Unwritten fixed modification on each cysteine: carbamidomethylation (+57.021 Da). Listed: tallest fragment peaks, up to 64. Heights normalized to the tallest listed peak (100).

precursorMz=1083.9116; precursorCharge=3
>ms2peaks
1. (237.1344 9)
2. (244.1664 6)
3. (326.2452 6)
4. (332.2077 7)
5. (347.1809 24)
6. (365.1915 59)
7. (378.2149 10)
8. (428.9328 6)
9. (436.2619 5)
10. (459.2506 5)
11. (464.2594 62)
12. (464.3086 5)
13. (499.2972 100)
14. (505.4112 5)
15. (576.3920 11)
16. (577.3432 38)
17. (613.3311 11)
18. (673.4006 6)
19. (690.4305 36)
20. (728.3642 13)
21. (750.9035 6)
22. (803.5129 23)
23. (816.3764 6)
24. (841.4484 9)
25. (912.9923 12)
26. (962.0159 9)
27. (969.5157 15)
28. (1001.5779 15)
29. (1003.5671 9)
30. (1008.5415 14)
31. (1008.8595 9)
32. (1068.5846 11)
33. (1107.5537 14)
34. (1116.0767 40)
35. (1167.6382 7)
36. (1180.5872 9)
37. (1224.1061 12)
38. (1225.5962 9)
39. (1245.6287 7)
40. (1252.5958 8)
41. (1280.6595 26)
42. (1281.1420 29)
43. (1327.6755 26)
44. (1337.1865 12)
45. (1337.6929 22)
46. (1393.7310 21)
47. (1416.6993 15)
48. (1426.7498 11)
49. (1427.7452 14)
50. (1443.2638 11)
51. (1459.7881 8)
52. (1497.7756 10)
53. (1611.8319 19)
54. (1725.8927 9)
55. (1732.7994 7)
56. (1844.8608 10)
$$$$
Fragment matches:
m/z 499.2972: y4
m/z 728.3642: y6 +ND
m/z 841.4484: y7 +L
m/z 969.5157: y8 +Q
m/z 1068.5846: y9 +V
m/z 1167.6382: y10 +V
m/z 1327.6755: y11 +C
m/z 1426.7498: y12 +V
m/z 1497.7756: y13 +A
m/z 1611.8319: y14 +N
m/z 1116.0767: y21^2
m/z 1180.5872: y22^2 +E
m/z 1224.1061: y23^2 +S
m/z 1280.6595: y24^2 +L
m/z 1337.1865: y25^2 +L
m/z 1393.7310: y26^2 +L
m/z 1443.2638: y27^2 +V
m/z 365.1915: b3 +NIH
m/z 464.2594: b4 +V
m/z 577.3432: b5 +L
m/z 690.4305: b6 +L
m/z 803.5129: b7 +L
m/z 962.0159: b19^2
m/z 1107.5537: y21-NH3^2
m/z 347.1809: b3-H2O
m/z 673.4006: b6-NH3
m/z 1001.5779: b9-H2O
m/z 436.2619: a4
m/z 237.1344: int HV
m/z 326.2452: int VLL
m/z 1281.1420: y24^2 isotope
m/z 1337.6929: y25^2 isotope
m/z 1427.7452: y12 isotope
Proposed peptide: NIHVLLLSEPGASGHINAVCVVQLNDPVQR (confidence 0.99)
Error: +1.3 ppm
Matched intensity: 79%
Species: Homo sapiens
Precursor neutral mass: 3248.713 Da

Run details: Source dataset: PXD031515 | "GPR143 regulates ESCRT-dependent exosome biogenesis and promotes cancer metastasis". The sample derives from Homo sapiens. Exosome lysates or anti-FLAG immunoprecipitates separated by SDS-PAGE, Coomassie-stained, gel slices in-gel trypsin digested; nano C18 reverse-phase 120 min gradient on Q Exactive Plus, top-15 HCD data-dependent acquisition.